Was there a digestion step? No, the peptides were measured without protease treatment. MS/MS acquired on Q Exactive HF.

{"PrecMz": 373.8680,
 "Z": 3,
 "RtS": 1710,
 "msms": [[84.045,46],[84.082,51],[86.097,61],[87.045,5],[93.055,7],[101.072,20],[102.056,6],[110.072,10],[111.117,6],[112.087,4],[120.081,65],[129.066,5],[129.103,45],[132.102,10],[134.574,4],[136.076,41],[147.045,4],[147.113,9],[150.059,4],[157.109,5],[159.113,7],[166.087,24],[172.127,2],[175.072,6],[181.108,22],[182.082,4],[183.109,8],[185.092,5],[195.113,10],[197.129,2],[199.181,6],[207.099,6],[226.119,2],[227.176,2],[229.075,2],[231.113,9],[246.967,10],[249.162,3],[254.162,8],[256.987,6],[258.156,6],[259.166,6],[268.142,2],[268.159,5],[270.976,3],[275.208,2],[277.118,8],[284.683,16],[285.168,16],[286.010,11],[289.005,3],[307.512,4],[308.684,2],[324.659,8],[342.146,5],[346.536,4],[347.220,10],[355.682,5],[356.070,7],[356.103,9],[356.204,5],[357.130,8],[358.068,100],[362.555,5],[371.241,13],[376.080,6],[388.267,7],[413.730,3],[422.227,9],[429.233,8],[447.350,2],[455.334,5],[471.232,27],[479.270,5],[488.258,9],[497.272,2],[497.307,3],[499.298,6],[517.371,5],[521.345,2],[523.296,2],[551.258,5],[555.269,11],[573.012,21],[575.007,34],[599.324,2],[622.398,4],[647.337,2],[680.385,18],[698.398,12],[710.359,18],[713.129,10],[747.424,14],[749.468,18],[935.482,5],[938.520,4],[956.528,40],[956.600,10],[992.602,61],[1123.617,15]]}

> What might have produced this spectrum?
RQADKVQQF (confidence 99%)

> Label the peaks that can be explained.
imm(F)	120.081
imm(K-NH3)	84.082
imm(Q-NH3)	84.045
b4	471.232
y1	166.087
imm(Q)	101.072
b6-H2O	680.385
b2	285.168
b6	698.398
y2-NH3	277.118
b3	356.204
imm(R-NH3)	112.087
b2-NH3++	134.574
b7++	413.730
b5	599.324
b2-NH3	268.142

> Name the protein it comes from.
Phosphorylase b kinase regulatory subunit beta (PHKB, Q93100), residues 131 to 139.

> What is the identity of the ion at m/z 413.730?
The peak at m/z 413.730 is assigned to b7++, which represents the first 7 residues (RQADKVQ), charge 2+.